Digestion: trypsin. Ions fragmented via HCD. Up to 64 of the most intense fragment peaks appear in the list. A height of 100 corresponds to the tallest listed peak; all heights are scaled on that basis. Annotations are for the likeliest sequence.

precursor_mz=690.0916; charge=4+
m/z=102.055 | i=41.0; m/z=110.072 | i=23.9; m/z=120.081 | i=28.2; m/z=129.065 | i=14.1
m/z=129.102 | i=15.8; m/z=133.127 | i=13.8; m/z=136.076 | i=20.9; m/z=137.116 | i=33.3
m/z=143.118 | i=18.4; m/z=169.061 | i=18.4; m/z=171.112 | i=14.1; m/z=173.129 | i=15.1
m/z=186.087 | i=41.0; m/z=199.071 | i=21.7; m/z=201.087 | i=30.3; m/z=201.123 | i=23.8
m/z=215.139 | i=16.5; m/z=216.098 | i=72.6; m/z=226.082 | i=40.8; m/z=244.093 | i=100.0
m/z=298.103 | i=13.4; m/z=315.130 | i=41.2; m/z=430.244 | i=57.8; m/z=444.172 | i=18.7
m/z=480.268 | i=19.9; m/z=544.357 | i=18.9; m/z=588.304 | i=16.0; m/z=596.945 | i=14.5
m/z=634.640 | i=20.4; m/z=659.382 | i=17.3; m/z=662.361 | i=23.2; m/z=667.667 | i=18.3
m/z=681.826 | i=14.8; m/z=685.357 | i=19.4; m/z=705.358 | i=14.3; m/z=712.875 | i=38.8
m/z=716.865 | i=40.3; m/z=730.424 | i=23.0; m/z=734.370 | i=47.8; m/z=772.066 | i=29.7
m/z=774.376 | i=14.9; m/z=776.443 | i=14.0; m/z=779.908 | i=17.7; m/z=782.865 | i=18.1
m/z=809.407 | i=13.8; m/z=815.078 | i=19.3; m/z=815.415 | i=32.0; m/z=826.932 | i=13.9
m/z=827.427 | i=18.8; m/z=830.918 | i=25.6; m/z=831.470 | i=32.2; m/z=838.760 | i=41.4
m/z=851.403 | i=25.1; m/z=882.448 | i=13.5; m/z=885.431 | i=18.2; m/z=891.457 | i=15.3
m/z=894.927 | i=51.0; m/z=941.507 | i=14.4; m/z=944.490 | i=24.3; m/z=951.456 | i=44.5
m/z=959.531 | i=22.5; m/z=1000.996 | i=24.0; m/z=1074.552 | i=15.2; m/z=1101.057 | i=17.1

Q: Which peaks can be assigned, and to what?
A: 544.357 = y4, 659.382 = y5, 730.424 = y6, 831.470 = y7, 959.531 = y9, 480.268 = y9^2, 1074.552 = y10, 588.304 = y11^2, 782.865 = y15^2, 851.403 = y16^2, 894.927 = y17^2, 596.945 = y17^3, 951.456 = y18^2, 634.640 = y18^3, 1000.996 = y19^2, 667.667 = y19^3, 705.358 = y20^3, 1101.057 = y21^2, 734.370 = y21^3, 772.066 = y22^3, 815.078 = y23^3, 838.760 = y24^3, 244.093 = b2, 315.130 = b3, 444.172 = b4, 941.507 = y9-18, 226.082 = b2-18, 298.103 = b3-17, 216.098 = a2, 129.065 = internal-GA, 173.129 = internal-LS-28, 201.087 = internal-EA, 201.123 = internal-LS, 102.055 = E immonium, 110.072 = H immonium, 815.415 = y23^3 13C

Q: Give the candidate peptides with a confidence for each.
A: NEAELSLVLSHC(cam)TGATDGATADKIQR
Est. probability: 99%

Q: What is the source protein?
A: Vacuolar protein sorting-associated protein 16 homolog (VPS16, Q9H269), residues 806 to 831.